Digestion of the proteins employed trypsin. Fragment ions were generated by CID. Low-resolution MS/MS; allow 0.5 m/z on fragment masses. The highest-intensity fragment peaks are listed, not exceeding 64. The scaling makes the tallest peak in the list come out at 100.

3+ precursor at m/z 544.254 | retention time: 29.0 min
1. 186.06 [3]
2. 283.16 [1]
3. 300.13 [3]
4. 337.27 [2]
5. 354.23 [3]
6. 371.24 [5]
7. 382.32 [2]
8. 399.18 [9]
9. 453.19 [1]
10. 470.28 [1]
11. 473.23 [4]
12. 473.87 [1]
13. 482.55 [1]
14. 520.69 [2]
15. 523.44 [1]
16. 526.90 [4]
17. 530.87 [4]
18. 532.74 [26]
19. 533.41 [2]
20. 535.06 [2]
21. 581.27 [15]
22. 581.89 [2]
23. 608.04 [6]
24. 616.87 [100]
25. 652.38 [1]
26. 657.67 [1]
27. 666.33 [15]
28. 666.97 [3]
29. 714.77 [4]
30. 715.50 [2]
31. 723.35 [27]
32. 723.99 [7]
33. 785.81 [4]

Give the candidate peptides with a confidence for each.
ANNVATDANHSYTSR[Label:13C(6)15N(4)], 99%

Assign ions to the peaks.
473.23,y8^2
530.87,y9^2 +D
354.23,y9^3
581.27,y10^2 +T
616.87,y11^2 +A
666.33,y12^2 +V
723.35,y13^2 +N
520.69,y14^3 +N
186.06,b2 +AN
300.13,b3 +N
399.18,b4 +V

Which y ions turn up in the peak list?
y8, y9, y10, y11, y12, y13 and y14.

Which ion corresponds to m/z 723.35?
That peak, m/z 723.35, is y13^2: the last 13 residues (NVATDANHSYTSR), charge 2+.

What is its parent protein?
UPF0478 protein SAV1739 (SAV1739, Q99TC5), residues 146 to 160.

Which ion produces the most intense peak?
m/z 616.87 is assigned as y11^2, that is, the last 11 residues (ATDANHSYTSR), charge 2+.